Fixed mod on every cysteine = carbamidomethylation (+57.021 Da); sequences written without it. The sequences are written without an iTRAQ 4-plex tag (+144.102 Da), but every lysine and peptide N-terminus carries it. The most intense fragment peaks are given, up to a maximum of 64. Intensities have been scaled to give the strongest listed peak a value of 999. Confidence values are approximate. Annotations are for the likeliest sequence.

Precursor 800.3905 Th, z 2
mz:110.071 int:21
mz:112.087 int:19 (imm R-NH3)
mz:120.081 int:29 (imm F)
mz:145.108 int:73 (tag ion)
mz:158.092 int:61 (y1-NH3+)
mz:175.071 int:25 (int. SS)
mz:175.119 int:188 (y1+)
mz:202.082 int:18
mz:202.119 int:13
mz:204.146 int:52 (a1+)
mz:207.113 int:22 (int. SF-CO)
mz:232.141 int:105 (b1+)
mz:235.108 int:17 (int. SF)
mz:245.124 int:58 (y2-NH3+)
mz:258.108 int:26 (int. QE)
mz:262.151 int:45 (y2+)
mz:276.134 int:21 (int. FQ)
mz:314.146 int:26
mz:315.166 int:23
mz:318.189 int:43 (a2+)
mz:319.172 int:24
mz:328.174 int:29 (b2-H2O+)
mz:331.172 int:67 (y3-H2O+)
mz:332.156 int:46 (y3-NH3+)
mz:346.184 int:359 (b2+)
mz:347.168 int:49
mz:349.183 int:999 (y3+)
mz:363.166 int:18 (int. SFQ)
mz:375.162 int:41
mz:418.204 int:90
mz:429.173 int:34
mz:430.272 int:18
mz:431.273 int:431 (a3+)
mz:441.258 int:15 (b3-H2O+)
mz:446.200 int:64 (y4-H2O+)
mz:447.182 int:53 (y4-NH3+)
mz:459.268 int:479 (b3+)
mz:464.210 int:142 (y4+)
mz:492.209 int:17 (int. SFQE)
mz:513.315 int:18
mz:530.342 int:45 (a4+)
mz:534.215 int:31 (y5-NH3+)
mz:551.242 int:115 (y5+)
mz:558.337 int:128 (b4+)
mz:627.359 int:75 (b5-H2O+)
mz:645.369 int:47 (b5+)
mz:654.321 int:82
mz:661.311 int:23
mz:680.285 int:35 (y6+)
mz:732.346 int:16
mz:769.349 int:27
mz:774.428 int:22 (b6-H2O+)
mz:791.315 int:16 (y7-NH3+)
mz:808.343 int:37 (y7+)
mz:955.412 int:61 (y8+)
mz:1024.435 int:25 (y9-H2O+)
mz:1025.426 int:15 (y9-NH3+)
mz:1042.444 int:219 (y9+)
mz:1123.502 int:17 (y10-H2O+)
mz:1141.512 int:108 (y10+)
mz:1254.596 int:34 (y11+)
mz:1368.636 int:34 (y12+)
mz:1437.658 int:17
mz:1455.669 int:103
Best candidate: SNLVSFQESN(deam)SSR - 0.99
Molecular formula: C63[13C]3H106N19[15N]O26
Matched intensity: 88%
Bond coverage: 12 of 12
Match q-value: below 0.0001
Source protein: Tektin-3 (Tekt3, Q6X6Z7)
Organism: Mus musculus
Observed mass: 1598.766 Da

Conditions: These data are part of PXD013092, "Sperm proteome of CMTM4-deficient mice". organism=Mus musculus. Sample details: material: sperm; itraq mix: Cmtm4 knockout and wild type. Digestion: trypsin. Spectrometer: Q Exactive.